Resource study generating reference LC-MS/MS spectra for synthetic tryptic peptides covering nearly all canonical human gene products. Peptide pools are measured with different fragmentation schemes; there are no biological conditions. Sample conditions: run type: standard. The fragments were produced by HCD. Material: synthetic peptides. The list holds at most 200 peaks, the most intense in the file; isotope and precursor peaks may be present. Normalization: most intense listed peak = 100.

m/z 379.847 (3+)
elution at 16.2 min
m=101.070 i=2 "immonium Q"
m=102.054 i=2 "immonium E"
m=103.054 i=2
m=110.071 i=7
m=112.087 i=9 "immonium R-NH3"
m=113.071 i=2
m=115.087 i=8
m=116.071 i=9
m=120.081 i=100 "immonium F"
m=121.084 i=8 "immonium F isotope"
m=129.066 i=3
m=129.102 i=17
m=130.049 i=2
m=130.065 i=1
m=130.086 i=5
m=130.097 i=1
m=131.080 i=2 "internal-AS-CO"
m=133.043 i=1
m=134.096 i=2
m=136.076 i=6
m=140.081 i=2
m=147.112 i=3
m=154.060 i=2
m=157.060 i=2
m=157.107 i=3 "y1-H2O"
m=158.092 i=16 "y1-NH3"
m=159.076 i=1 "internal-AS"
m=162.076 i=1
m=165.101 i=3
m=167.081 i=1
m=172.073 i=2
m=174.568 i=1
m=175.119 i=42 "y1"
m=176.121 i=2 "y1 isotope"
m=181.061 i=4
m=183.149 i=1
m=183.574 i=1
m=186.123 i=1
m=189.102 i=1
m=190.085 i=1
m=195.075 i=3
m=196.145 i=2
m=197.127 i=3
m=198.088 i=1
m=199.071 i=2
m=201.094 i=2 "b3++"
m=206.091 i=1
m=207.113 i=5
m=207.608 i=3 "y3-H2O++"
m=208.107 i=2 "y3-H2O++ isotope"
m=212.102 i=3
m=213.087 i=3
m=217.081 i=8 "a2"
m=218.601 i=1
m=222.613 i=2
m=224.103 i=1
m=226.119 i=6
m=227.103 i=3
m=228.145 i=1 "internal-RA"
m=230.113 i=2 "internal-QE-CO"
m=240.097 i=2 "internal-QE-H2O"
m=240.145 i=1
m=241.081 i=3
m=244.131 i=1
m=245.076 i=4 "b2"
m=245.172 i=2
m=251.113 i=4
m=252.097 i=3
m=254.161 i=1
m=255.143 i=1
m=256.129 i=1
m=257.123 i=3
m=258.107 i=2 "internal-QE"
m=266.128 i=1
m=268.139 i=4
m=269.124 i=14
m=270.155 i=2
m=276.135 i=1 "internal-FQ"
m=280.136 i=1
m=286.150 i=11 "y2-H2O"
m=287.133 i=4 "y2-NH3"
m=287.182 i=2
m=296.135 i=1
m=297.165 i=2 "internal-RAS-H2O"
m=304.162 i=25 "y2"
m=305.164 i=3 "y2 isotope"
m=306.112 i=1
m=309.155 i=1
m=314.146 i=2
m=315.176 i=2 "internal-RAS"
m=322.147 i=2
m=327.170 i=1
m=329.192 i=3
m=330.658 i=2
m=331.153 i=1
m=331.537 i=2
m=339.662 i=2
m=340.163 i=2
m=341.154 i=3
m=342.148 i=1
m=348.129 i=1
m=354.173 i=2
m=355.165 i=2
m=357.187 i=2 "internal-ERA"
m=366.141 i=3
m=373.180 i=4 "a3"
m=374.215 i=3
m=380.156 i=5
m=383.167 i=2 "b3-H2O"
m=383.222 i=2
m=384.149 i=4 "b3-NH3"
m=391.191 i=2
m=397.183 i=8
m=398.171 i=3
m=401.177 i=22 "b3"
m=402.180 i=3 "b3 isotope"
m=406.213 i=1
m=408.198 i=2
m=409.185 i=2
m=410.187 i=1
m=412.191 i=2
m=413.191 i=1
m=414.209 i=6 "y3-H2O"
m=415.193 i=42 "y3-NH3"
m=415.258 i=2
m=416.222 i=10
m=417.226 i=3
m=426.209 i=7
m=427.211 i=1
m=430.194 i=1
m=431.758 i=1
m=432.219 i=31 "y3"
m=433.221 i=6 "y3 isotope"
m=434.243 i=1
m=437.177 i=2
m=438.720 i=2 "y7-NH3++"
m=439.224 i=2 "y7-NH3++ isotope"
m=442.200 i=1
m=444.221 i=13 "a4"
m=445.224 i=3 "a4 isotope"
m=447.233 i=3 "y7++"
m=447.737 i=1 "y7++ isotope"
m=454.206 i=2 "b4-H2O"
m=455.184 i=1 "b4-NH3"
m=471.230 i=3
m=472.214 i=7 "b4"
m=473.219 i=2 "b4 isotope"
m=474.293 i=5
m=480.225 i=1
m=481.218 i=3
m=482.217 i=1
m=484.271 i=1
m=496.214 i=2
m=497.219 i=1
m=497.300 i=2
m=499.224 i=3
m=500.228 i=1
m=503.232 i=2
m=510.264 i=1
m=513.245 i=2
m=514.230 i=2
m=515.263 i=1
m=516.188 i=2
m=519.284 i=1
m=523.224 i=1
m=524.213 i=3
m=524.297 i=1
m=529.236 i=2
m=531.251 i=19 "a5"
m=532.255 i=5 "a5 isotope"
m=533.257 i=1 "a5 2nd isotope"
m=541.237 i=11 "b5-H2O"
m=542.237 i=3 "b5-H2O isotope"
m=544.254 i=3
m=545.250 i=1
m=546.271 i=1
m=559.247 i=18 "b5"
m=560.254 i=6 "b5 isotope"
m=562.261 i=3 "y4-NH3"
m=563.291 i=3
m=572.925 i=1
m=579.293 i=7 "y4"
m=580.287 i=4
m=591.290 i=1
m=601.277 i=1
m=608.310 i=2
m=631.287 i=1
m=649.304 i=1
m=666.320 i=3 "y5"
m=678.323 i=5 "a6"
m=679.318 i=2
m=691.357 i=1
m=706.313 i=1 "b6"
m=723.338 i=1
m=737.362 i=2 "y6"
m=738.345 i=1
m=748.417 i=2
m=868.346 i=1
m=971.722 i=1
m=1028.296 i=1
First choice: DERASFQER
How sure: 0.99
Mods: none | Monoisotopic mass: 1136.5210 Da | Neutral mass: 1136.519 Da | Order taken from the database: D1-E2